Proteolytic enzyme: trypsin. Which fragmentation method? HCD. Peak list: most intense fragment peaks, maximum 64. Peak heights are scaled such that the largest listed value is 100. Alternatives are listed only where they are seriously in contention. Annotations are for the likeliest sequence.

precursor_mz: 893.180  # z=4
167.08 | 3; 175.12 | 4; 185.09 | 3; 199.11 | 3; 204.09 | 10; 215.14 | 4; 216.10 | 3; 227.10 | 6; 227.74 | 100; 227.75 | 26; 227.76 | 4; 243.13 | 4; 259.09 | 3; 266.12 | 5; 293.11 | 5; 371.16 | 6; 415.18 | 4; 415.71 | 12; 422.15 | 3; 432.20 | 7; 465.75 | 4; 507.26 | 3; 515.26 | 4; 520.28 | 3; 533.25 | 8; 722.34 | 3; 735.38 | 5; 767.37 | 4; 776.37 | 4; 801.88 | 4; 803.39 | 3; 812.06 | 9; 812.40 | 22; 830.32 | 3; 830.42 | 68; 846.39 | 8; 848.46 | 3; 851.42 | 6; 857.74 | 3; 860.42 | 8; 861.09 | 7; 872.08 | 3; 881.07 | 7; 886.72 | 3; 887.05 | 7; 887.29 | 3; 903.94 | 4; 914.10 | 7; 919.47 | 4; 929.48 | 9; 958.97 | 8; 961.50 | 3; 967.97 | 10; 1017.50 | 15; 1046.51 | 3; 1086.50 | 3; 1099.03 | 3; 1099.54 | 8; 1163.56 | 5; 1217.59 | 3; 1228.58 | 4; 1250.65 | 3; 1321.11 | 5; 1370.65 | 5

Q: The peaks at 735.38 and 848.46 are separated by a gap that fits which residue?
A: The gap comes to 113.08. The residue that fits is leucine or isoleucine (L/I), residue mass 113.08.

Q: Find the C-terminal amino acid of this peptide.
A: The residue is arginine (R).

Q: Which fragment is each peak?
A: y1 +R (175.12), y3 +PC(+57.02) (432.20), y4 +T (533.25), y7 +PSI (830.42), y7²⁺ (415.71), y8 +V (929.48), b2 +HQ (266.12), b4 +QL (507.26), b6 +LD (735.38), b7 +L (848.46), b13²⁺ (767.37), b15²⁺ +SV (860.42), b16²⁺ +S (903.94), b17²⁺ +Q (967.97), b18²⁺ +V (1017.50), b19²⁺ +Y (1099.03), b20²⁺ +E (1163.56), b23²⁺ +EDA (1321.11), b23³⁺ (881.07), b24²⁺ +V (1370.65), b24³⁺ (914.10), y3-NH3 (415.18), y7-H2O (812.40), b14-H2O²⁺ (801.88), b15-H2O²⁺ (851.42), b17-H2O²⁺ (958.97), internal-PS-H2O (167.08), internal-PS (185.09), internal-TP (199.11), internal-IT (215.14), internal-SQ (216.10), internal-EE (259.09), internal-YE (293.11), internal-YEE (422.15), b19²⁺+i (1099.54)

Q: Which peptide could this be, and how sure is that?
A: HQQLLDLAQDHFSSVSQVYEEDAVPSITPC(+57.02)R - secure

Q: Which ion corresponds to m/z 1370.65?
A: Ion: b24²⁺. m/z: 1370.65. Corresponds to the first 24 residues (HQQLLDLAQDHFSSVSQVYEEDAV), charge 2+.

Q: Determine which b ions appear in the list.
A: b2, b4, b6, b7, b13, b15, b16, b17, b18, b19, b20, b23 and b24.